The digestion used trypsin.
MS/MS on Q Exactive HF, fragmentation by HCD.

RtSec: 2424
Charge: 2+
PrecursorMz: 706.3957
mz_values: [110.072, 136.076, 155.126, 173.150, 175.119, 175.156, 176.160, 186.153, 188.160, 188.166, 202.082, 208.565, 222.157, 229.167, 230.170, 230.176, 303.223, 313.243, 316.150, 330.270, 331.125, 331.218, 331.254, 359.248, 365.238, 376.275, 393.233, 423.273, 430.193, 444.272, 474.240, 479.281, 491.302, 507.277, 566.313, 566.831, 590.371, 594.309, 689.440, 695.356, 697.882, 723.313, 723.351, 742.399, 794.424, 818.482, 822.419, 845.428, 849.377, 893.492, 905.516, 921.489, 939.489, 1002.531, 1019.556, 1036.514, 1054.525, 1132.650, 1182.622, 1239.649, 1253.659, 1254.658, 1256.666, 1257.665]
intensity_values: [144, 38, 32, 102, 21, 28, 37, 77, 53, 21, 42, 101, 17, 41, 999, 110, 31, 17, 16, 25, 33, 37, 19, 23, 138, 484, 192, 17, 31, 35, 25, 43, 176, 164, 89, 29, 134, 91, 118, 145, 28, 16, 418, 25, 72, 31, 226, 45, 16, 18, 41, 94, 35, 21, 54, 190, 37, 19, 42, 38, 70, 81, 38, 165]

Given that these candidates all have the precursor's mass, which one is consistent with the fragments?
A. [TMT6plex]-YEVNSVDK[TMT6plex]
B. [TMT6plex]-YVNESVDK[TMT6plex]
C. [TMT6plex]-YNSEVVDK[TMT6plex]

Answer: C

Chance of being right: 99%
Peak annotations:
cleaved tag 230.170
y1 376.275
b4 723.351
b5 822.419
b1 393.233
b7 1036.514
y2 491.302
b2 507.277
a4 695.356
a1 365.238
y3 590.371
y4 689.440
b6 921.489
b3 594.309
a3 566.313
a5 794.424
y7 1019.556
a2 479.281
int. NS 202.082
y6 905.516
imm. Y 136.076
int. NSE 331.125
int. NSEV 430.193
y5 818.482
precursor-NH3^2 697.882
y1-NH3 359.248
y7-NH3 1002.531
a6 893.492
int. SEV 316.150